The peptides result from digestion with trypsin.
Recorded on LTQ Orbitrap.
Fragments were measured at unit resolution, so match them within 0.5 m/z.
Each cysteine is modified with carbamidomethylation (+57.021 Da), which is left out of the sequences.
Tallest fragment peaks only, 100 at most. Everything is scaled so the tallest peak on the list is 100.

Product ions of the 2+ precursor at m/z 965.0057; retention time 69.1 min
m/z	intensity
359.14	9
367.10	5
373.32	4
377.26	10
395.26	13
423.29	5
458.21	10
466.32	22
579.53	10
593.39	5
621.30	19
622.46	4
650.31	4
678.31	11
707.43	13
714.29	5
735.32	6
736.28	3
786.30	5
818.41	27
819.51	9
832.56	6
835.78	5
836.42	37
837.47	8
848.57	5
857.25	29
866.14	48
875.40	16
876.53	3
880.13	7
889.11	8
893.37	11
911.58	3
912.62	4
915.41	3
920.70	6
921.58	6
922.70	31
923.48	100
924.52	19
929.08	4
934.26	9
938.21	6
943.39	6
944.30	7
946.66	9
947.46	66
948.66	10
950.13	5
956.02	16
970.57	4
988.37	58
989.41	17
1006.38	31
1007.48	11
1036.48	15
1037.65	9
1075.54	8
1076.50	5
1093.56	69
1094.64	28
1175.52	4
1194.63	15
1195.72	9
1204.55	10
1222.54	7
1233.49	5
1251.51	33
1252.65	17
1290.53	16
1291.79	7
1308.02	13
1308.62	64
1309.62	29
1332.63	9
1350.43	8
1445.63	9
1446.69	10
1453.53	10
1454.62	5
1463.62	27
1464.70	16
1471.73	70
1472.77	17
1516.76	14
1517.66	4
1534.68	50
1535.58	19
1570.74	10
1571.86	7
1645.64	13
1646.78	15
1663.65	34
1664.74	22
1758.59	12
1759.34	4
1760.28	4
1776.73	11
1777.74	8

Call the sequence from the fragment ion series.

Neutral mass 1927.997 Da (precursor m/z 965.0057, 2+).

y ions in order from the C-terminus, measured from water plus a proton (19.018):
y 395.26: +376.24 = unidentified residues
y 466.32: +71.06 = A
y 707.43: +241.11 = a gap that fits K/Q + L/I (order open)
y 836.42: +128.99 = E
y 923.48: +87.06 = S
y 1036.48: +113.00 = L/I
y 1093.56: +57.08 = G
y 1194.63: +101.07 = T
y 1251.51: +56.88 = G
y 1308.62: +57.11 = G
y 1471.73: +163.11 = Y
y 1570.74: +99.01 = V
Taking the last y ion from MH+ leaves 358.26 = unidentified residues

b series (read from the N-terminus; start 1.007, a proton):
b 359.14: +358.13 = unidentified residues
b 458.21: +99.07 = V
b 621.30: +163.09 = Y
b 678.31: +57.01 = G
b 735.32: +57.01 = G
b 893.37: +158.05 = a gap that fits A + S, or G + T (order open)
b 1006.38: +113.01 = L/I
b 1222.54: +216.16 = a gap that fits D + T, or E + S (order open)
b 1463.62: +241.08 = a gap that fits K/Q + L/I (order open)
b 1534.68: +71.06 = A
b 1663.65: +128.97 = E
b 1776.73: +113.08 = L/I
(MH+ - H2O) less the final b ion: 134.26 = unidentified residues

These steps get as far as [358.13 Da]VYGGTGLSE[241.08 Da]AEL[134.26 Da], leaving the gaps open. L is written for L/I.

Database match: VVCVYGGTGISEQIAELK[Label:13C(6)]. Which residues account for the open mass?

The gap of 358.13 is VVC[Carbamidomethyl], calculated 358.167.
The gap of 241.08 is QI, calculated 241.143.
The gap of 134.26 is K[Label:13C(6)], calculated 134.115.
Its calculated mass is 1928.002 Da, and the precursor gives 1927.997.

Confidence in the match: almost certain
Peak assignments: b3 359.14; y3-H2O 377.26; y3 395.26; b4 458.21; y4 466.32; a5 593.39; b5 621.30; b5 isotope 622.46; a6 650.31; b6 678.31; y6 707.43; b7 735.32; b7 isotope 736.28; y7-H2O or b8-H2O 818.41; y7 836.42; y7 isotope 837.47; y16^2+ 866.14; b9-H2O 875.40; b9-H2O isotope 876.53; b9 893.37; y17^2+ 915.41; y8 923.48; y8 isotope 924.52; precursor-H2O^2+ 956.02; b10-H2O 988.37; b10-H2O isotope 989.41; b10 1006.38; b10 isotope 1007.48; y9 1036.48; y9 isotope 1037.65; y10-H2O or b11-H2O 1075.54; y10 1093.56; y10 isotope 1094.64; y11 1194.63; y11 isotope 1195.72; b12-H2O 1204.55; b12 1222.54; y12 1251.51; y12 isotope 1252.65; y13 1308.62; y13 isotope 1309.62; b13-H2O 1332.63; b14-H2O 1445.63; b14-NH3 1446.69; b14 1463.62; b14 isotope 1464.70; y14 1471.73; y14 isotope 1472.77; b15-H2O 1516.76; b15 1534.68; b15 isotope 1535.58; y15 1570.74; y15 isotope 1571.86; b16-H2O 1645.64; b16-NH3 1646.78; b16 1663.65; b16 isotope 1664.74; b17 1776.73; b17 isotope 1777.74